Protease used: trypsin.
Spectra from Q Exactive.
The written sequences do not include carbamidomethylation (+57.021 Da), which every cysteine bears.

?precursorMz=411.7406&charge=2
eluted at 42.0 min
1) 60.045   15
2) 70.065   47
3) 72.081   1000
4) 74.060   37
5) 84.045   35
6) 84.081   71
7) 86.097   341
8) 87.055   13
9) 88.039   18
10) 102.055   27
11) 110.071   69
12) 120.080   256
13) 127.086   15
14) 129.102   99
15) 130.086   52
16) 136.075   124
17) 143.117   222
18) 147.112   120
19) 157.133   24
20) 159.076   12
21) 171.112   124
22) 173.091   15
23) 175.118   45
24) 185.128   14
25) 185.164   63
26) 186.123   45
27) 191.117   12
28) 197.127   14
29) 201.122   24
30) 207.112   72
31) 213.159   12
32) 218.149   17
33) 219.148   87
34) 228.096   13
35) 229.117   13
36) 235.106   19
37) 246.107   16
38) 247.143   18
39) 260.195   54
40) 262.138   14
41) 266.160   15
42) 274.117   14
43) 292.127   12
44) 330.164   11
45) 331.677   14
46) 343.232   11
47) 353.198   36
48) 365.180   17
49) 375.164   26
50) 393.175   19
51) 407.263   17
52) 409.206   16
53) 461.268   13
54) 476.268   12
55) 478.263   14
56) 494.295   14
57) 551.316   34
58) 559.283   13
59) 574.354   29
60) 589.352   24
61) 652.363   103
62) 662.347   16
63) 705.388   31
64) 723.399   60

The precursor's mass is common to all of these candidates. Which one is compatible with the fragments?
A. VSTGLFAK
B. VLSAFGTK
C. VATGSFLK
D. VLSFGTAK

Choose C, VATGSFLK. b and y ions matched: 3 for A, 3 for B, 8 for C and 4 for D.

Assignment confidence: 99%
Peak identities: 60.045 imm S; 72.081 imm V; 74.060 imm T; 84.081 imm K-NH3; 86.097 imm L/I; 120.080 imm F; 129.102 y1-H2O; 130.086 y1-NH3; 143.117 a2; 147.112 y1; 159.076 TG internal; 171.112 b2; 173.091 AT internal; 207.112 SF-CO internal; 228.096 TGS-H2O internal; 235.106 SF internal; 246.107 TGS internal; 260.195 y2; 274.117 GSF-H2O internal; 292.127 GSF internal; 353.198 y7-H2O++; 393.175 TGSF internal; 407.263 y3; 494.295 y4; 551.316 y5; 652.363 y6; 705.388 y7-H2O; 723.399 y7